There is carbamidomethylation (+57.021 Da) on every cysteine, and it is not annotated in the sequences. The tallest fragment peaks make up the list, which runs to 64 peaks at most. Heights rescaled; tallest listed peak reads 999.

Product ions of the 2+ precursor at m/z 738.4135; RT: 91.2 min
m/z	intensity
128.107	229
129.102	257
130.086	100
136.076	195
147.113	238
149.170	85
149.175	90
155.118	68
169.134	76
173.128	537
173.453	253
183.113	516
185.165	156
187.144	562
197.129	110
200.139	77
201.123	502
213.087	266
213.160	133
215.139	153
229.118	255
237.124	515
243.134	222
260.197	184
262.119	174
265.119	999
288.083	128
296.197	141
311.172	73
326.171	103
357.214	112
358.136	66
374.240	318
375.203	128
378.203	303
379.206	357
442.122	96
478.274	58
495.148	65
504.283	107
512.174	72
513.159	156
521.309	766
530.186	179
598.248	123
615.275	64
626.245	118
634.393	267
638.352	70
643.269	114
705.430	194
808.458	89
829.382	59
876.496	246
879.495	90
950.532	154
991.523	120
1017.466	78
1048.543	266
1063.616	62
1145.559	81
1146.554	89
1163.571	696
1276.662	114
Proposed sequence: VTPDIAAAVSEFKK
Certainty: 99%
Molecular formula: C67H110N16O21
Theoretical neutral mass: 1474.8031 Da
Mass error: +6.3 ppm
Explained intensity: 20%
Bond coverage: 7 of 13
Termini: one end was not made by the enzyme
Annotation:
128.107	229	unassigned
129.102	257	y1-18
130.086	100	y1-17
136.076	195	unassigned
147.113	238	y1
149.170	85	unassigned
149.175	90	unassigned
155.118	68	unassigned
169.134	76	unassigned
173.128	537	a2
173.453	253	unassigned
183.113	516	b2-18
185.165	156	unassigned
187.144	562	unassigned
197.129	110	unassigned
200.139	77	unassigned
201.123	502	b2
213.087	266	unassigned
213.160	133	unassigned
215.139	153	unassigned
229.118	255	unassigned
237.124	515	unassigned
243.134	222	unassigned
260.197	184	unassigned
262.119	174	unassigned
265.119	999	unassigned
288.083	128	unassigned
296.197	141	unassigned
311.172	73	unassigned
326.171	103	unassigned
357.214	112	unassigned
358.136	66	unassigned
374.240	318	unassigned
375.203	128	unassigned
378.203	303	unassigned
379.206	357	unassigned
442.122	96	unassigned
478.274	58	unassigned
495.148	65	unassigned
504.283	107	unassigned
512.174	72	unassigned
513.159	156	unassigned
521.309	766	unassigned
530.186	179	unassigned
598.248	123	unassigned
615.275	64	unassigned
626.245	118	unassigned
634.393	267	unassigned
638.352	70	y5
643.269	114	unassigned
705.430	194	unassigned
808.458	89	y7
829.382	59	unassigned
876.496	246	unassigned
879.495	90	y8
950.532	154	y9
991.523	120	unassigned
1017.466	78	unassigned
1048.543	266	unassigned
1063.616	62	y10
1145.559	81	unassigned
1146.554	89	unassigned
1163.571	696	unassigned
1276.662	114	unassigned

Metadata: Derived from Fusobacterium nucleatum subsp. nucleatum ATCC 23726. Sample details: strain: ATCC 23726; material: cells; genome: NZ_CP028109.1. The digesting enzyme was trypsin. MS/MS on Orbitrap Fusion, fragmentation by HCD.